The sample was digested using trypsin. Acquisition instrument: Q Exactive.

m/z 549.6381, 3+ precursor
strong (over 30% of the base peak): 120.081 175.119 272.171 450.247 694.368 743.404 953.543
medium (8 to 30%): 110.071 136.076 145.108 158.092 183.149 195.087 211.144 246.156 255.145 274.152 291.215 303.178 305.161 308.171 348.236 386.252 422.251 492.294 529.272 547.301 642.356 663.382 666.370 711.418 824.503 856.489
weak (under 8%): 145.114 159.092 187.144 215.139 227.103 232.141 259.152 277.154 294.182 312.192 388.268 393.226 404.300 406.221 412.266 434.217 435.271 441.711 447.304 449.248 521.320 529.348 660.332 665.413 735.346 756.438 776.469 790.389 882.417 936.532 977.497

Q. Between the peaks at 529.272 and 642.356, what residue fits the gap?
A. Taking the difference yields 113.084, in agreement with leucine or isoleucine (L/I), residue mass 113.084.

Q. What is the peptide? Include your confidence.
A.
1. (+144.10)-SAFPFPITLQEPR: 99%

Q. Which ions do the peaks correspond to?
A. 175.12 y1, 272.17 y2, 529.27 y4, 642.36 y5, 743.40 y6, 856.49 y7, 953.54 y8, 232.14 b1, 303.18 b2, 450.25 b3, 547.30 b4, 694.37 b5, 158.09 y1-NH3, 255.15 y2-NH3, 422.25 a3, 666.37 a5, 183.15 internal PI-CO, 187.14 internal IT-CO, 211.14 internal PI, 215.14 internal IT, 227.10 internal EP, 294.18 internal PIT-H2O, 312.19 internal PIT, 120.08 Imm-F, 145.11 intact tag

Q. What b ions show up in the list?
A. b1, b2, b3, b4 and b5.

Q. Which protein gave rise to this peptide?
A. Vinexin (Sorbs3, Q9R1Z8), residues 628 to 640.